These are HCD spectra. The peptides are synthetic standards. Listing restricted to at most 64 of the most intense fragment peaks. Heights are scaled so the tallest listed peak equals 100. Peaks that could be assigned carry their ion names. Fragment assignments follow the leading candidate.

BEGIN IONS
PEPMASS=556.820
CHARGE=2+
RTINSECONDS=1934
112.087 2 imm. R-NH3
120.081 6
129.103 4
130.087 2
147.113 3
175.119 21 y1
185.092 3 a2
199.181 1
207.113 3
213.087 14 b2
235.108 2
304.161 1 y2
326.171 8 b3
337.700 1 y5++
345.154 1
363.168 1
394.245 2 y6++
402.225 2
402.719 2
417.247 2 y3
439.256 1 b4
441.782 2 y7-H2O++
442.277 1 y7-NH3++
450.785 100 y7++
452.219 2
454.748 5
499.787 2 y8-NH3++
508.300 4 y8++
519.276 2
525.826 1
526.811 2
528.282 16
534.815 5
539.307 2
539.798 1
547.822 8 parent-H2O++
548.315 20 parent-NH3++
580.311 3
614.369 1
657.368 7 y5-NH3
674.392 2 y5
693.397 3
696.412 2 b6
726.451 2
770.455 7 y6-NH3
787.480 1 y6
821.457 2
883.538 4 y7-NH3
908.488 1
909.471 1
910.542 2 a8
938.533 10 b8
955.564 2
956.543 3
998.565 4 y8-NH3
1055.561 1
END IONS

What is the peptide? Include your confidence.
PDILTRIER, highly likely

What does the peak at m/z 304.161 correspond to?
mz=304.161; ion=y2; description=the last 2 residues (ER), charge 1+

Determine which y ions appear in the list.
y1, y2, y3, y5, y6, y7 and y8.